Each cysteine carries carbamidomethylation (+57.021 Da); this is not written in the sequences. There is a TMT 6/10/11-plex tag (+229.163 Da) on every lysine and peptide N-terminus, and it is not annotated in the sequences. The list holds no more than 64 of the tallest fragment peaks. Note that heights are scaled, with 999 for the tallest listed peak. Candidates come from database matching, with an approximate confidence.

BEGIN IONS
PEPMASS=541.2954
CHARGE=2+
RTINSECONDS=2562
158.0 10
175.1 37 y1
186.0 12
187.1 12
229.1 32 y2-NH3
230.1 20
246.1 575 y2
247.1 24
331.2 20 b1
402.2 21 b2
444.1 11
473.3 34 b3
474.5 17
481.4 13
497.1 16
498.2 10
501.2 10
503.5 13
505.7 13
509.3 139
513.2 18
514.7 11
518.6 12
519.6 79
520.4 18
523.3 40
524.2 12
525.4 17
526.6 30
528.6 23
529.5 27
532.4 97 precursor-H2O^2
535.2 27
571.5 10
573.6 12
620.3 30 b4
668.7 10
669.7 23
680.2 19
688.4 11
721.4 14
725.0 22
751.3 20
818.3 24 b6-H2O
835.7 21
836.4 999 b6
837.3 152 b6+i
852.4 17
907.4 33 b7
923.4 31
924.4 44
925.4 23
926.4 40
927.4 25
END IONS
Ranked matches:
#1 TAAFTDAR (prob. 0.99)
Modified residues: only the fixed ones
Formula: C44[13C]4H77N12[15N]O15
Precursor error: -0.4 ppm
Bonds covered: 6 of 7
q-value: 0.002
Protein: ATP-binding cassette sub-family C member 4 (Abcc4, E9Q236)
Taxon: Mus musculus

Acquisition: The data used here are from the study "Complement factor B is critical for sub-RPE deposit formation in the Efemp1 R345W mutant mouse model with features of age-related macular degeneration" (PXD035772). The sample derives from Mus musculus. The digest was prepared with trypsin. MS instrument: Orbitrap Fusion Lumos | fragmentation: CID. Fragment m/z values are accurate only to about 0.5.